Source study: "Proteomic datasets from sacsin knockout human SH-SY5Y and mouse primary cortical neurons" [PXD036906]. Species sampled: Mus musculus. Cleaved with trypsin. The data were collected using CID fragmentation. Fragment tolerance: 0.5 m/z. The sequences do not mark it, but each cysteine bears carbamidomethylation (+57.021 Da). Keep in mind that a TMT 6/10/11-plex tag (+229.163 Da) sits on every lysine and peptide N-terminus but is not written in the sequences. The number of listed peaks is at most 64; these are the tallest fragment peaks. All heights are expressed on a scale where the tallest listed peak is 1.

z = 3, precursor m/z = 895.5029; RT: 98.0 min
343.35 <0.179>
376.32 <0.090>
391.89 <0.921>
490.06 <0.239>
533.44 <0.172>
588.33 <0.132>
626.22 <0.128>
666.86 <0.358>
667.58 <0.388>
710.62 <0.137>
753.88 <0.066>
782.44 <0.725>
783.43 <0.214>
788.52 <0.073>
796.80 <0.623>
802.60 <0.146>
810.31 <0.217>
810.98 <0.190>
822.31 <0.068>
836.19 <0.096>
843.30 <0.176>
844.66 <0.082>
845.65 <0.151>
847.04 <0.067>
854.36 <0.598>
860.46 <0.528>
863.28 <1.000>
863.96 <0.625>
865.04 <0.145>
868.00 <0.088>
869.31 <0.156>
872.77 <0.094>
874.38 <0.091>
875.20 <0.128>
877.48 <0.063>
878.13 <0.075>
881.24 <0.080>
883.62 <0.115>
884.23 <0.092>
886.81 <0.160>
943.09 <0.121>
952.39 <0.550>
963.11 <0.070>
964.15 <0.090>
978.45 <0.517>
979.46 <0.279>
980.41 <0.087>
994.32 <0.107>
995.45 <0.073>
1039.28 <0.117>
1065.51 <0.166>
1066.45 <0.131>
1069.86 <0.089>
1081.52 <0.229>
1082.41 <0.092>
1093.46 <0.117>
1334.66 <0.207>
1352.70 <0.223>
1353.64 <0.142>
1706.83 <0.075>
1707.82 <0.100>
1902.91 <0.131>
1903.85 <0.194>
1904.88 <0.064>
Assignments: 391.89 y5++; 782.44 y5; 854.36 b16++; 952.39 b18++; 978.45 y7; 666.86 y11++; 979.46 y7 M+1; 490.06 y7++; 1081.52 b9; 1352.70 b12; 810.31 b15++; 783.43 y5 M+1; 1334.66 b12-H2O; 343.35 b1 or y4++; 533.44 y8++; 1065.51 y8; 802.60 y14++; 1353.64 b12 M+1; 710.62 y12++; 588.33 y3; 1066.45 y8 M+1; 1902.91 b18; 943.09 b18-H2O++; 1039.28 y19++; 994.32 b8; 1082.41 b9 M+1; 376.32 y1; 1706.83 b16
Candidate sequences: {"LPPASTPTSPSSPGLSPVPPPDK": "99%"}
Monoisotopic mass: 2683.4838 Da; Precursor error: +1.1 ppm; Cleavages seen: 10 of 22; Protein match: Serine/threonine-protein phosphatase 2A 56 kDa regulatory subunit beta isoform (Ppp2r5b, Q6PD28); Position in protein: 5-27; Residues the ladder does not order: L1-A4, S5-T8, P10-S11, P13-L15, P17-V18, P21-D22